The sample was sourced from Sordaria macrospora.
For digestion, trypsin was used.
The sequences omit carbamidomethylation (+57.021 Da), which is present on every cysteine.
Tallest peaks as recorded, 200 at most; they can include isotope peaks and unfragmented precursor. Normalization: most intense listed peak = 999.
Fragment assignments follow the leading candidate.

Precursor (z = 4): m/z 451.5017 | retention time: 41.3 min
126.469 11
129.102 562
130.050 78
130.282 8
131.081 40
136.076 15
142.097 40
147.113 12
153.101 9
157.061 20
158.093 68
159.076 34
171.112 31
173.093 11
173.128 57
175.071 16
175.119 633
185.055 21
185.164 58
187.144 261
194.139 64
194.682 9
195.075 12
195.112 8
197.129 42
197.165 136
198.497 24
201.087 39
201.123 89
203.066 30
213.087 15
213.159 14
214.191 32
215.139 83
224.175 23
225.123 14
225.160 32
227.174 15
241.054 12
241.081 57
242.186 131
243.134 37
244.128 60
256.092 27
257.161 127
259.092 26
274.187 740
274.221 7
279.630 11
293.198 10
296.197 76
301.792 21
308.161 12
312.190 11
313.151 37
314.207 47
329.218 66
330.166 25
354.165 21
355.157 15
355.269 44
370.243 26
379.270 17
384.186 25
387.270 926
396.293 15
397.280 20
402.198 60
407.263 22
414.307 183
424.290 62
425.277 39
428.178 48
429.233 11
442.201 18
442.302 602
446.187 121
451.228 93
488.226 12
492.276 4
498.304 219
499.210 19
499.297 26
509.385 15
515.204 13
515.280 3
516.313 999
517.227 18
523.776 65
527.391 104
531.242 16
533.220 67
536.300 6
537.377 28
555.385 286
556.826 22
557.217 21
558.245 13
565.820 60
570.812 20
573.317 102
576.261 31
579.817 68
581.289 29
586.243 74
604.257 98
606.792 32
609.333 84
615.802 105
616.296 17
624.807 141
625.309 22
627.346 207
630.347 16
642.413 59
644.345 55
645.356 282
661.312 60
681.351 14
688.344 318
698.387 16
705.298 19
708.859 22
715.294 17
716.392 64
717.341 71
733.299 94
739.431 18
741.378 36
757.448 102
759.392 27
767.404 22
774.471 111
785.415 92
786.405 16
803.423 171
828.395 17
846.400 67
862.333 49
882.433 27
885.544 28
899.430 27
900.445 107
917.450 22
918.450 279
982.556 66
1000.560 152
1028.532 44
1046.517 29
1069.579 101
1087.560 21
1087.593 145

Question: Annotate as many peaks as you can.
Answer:
y1 175.119
y2 274.187
y3 387.270
y3++ 194.139
y4 516.313
y5 645.356
y6 716.392
y7 803.423
y8 918.450
y9++ 523.776
y10++ 581.289
y11++ 624.807
y12++ 681.351
b2 242.186
b3 329.218
b4 442.302
b5 555.385
b6 642.413
b7 757.448
b8 885.544
b9 1000.560
b10 1087.593
b11++ 579.817
b12++ 644.345
b13++ 708.859
y1-NH3 158.093
y2-NH3 257.161
y3-NH3 370.243
y4-H2O 498.304
y5-H2O 627.346
y6-H2O 698.387
y7-H2O 785.415
y7-NH3 786.405
y8-H2O 900.445
y9-H2O 1028.532
y11-H2O++ 615.802
y11-NH3++ 616.296
b2-H2O 224.175
b2-NH3 225.160
b3-NH3 312.190
b4-H2O 424.290
b4-NH3 425.277
b5-H2O 537.377
b7-H2O 739.431
b9-H2O 982.556
b9-NH3++ 492.276
b10-H2O 1069.579
b11-H2O++ 570.812
a2 214.191
a4 414.307
a5 527.391
internal SA-CO 131.081
internal SA 159.076
internal AE-CO 173.093
internal LS-CO 173.128
internal SD-CO 175.071
internal SD-H2O 185.055
internal LV-CO 185.164
internal AE 201.087
internal LS 201.123
internal SD 203.066
internal LV 213.159
internal EL-CO 215.139
internal EL-H2O 225.123
internal LL 227.174
internal EE-H2O 241.081
internal EL 243.134
internal DK 244.128
internal EE 259.092
internal LSL-H2O 296.197
internal LSL 314.207
internal KDSA 402.198
internal LLSD 429.233
internal SDKD 446.187
y11++ 13C 625.309

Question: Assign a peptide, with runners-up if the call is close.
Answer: KLSLLSDKDSAEELVR (confidence 0.99)

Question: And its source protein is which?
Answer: Kinesin light chain (SMACR_06355, A0A8S8ZHW1), residues 576 to 591 (shared; other genes: 1).

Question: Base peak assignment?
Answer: The m/z 516.313 peak is y4, meaning the last 4 residues (ELVR), charge 1+.

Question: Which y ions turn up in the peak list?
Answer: y1, y2, y3, y4, y5, y6, y7, y8, y9, y10, y11 and y12.

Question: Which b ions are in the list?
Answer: b2, b3, b4, b5, b6, b7, b8, b9, b10, b11, b12 and b13.